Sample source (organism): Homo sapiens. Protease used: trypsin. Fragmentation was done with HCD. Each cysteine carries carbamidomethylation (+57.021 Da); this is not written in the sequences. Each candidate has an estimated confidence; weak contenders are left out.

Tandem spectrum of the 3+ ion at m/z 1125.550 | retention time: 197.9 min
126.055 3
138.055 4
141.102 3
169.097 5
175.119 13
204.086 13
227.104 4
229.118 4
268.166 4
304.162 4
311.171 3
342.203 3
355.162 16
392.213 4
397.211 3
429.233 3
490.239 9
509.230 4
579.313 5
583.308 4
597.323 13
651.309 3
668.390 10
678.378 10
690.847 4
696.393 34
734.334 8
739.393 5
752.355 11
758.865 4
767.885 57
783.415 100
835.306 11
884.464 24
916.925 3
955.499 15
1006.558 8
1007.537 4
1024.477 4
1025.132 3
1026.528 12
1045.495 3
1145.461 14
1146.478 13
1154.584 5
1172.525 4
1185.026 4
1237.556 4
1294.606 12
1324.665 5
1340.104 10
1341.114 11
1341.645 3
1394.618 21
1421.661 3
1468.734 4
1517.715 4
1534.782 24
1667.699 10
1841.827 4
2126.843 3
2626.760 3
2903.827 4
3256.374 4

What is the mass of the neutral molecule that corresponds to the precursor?
Neutral mass = 3 × (m/z − 1.00728) = 3373.628 Da.

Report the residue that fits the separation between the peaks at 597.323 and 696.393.
Observed 99.070, residue mass 99.068, matched to valine (V).

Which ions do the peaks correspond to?
int. PA-CO = 141.102; int. PA = 169.097; y1 = 175.119; int. EP = 227.104; b2 = 229.118; int. PAV = 268.166; y2 = 304.162; int. PAAA = 311.171; b3 = 342.203; int. PEQ = 355.162; y6++ = 392.213; b4 = 429.233; y3 = 490.239; b6-H2O = 579.313; b6 = 597.323; b7-H2O = 678.378; y12++ = 690.847; b7 = 696.393; y14++ = 767.885; y6 = 783.415; y7 = 884.464; y8 = 955.499; b11 = 1006.558; y9 = 1026.528; y10 = 1154.584; y22++ = 1185.026; y26++ = 1340.104; y14-NH3 = 1517.715; y14 = 1534.782

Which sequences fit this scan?
EVLSPAVPAAAPSSSMSEEPGPEQAATPPVWER (very high)

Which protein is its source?
Zinc finger protein 414 (ZNF414, Q96IQ9), residues 26 to 58.

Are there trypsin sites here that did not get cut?
Count: 0.

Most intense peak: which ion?
Assignment for m/z 783.415: y6, i.e. the last 6 residues (PPVWER), charge 1+.